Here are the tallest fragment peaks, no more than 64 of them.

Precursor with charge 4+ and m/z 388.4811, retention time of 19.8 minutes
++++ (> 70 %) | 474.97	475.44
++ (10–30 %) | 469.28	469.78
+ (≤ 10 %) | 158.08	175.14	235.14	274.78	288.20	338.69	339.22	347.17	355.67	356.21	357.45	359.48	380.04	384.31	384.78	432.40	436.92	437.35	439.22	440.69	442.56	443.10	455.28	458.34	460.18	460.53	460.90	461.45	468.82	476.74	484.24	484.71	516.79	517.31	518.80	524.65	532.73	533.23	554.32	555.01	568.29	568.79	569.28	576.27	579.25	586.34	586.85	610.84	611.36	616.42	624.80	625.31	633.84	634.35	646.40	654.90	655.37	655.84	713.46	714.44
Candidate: KPHRYRPGTVALR
Confidence in the match: 90%
Other candidates: none
Mods: none | Precursor mass error: -0.0 ppm | Share of listed intensity explained: 35%
Interpreted peaks: [(474.97, "y12^3"), (469.28, "y12-H2O^3"), (359.48, "y3 or b9-H2O^3"), (713.46, "y7"), (175.14, "y1"), (516.79, "y9^2"), (458.34, "y4"), (714.44, "y7+i"), (616.42, "y6")]

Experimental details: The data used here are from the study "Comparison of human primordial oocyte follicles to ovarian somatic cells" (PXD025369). This one is from Homo sapiens. Recorded for this sample: clinical group: ovarian surgery patients. The protein sample was treated with trypsin for digestion. MS/MS on Orbitrap Eclipse, fragmentation by HCD. MS2 resolution: low (0.5 m/z tolerance).